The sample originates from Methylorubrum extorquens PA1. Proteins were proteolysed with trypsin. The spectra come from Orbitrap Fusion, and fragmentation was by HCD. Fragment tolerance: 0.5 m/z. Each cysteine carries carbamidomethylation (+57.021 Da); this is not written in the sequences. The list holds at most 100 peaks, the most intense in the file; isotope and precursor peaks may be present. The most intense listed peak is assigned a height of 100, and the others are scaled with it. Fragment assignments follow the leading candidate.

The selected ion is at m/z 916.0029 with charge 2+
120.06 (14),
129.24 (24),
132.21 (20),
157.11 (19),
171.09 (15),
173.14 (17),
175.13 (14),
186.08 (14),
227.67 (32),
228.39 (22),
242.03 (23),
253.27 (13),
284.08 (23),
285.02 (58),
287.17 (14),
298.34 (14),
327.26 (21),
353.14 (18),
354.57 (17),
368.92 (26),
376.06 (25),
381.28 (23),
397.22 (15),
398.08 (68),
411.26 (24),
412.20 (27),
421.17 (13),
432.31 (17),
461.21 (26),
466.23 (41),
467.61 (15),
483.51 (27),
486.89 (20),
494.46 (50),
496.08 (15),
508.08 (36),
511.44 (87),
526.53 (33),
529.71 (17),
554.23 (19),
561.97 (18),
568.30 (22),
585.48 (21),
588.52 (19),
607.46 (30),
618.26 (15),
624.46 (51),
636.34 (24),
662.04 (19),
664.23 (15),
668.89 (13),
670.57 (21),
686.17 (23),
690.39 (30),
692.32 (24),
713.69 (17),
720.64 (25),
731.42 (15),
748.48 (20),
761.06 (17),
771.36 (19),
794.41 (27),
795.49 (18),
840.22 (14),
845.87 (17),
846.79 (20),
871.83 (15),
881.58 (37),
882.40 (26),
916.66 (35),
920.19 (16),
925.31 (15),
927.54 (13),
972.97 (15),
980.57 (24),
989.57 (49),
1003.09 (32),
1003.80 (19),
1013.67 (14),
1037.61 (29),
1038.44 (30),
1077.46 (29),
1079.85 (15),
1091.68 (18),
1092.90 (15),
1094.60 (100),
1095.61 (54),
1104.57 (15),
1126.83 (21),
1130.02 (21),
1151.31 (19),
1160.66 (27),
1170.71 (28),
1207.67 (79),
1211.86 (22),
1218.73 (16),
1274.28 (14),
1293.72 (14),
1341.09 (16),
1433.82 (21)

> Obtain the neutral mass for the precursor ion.
Neutral mass: 1829.991 Da; formula: (m/z − 1.00728) × 2.

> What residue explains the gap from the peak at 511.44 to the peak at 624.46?
A gap of 113.02 fits leucine or isoleucine (L/I), residue mass 113.08.

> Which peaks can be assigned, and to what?
- y4, 461.21
- y7 +FAD, 794.41
- y8 +S, 881.58
- y9 +V, 980.57
- y11 +GG, 1094.60
- y12 +I, 1207.67
- y14 +LI, 1433.82
- b3 +LNV, 327.26
- b4 +A, 398.08
- b5 +L, 511.44
- b6 +I, 624.46
- y1-18, 129.24
- b4-17, 381.28
- b5-17, 494.46
- b6-17, 607.46
- b7-17, 720.64
- y10 or b11, 1037.61
- F immonium, 120.06
- y7 iso1, 795.49
- y8 iso1, 882.40
- y11 iso1, 1095.61

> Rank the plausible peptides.
LNVALIIGGVSFADQDAK (99%)